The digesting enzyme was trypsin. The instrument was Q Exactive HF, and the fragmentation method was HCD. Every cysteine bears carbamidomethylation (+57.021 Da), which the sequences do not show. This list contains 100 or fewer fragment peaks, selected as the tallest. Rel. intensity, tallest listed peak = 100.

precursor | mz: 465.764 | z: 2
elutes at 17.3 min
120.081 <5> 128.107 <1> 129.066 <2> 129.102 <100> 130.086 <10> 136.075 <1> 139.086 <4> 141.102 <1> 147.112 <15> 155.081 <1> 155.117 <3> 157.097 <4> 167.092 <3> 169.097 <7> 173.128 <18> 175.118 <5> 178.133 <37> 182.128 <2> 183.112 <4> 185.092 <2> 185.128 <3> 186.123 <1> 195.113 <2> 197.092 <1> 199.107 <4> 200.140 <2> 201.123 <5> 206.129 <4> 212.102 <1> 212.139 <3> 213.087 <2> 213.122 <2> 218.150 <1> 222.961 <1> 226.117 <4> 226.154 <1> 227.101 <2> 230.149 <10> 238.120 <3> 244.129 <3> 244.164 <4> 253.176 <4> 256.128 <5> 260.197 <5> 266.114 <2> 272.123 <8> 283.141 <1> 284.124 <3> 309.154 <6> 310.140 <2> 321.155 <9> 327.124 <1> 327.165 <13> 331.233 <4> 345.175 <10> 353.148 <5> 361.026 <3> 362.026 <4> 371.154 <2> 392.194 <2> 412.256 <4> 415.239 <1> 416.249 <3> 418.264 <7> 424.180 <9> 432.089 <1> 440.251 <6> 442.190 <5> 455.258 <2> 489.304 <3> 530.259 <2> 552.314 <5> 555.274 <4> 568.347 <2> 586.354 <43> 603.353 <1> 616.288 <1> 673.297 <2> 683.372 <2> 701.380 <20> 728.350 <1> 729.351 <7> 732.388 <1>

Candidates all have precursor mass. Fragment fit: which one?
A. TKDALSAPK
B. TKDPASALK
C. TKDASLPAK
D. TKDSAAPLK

Choice B (TKDPASALK). b and y ions that find a matching peak: 7 for A, 10 for B, 7 for C and 7 for D.

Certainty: near certain
What each peak is: 129.102 (y1-18) | 586.354 (y6) | 701.380 (y7) | 147.112 (y1) | 327.165 (b3-18) | 230.149 (b2) | 130.086 (y1-17) | 345.175 (b3) | 418.264 (y4) | 440.251 (int. PASAL) | 201.123 (y4-17^2+) | 260.197 (y2) | 256.128 (int. PAS) | 331.233 (y3) | 489.304 (y5) | 212.139 (b2-18) | 284.124 (int. DPA) | 238.120 (int. PAS-18) | 371.154 (int. DPAS) | 568.347 (y6-18) | 683.372 (y7-18) | 213.122 (b2-17) | 415.239 (y8^2+)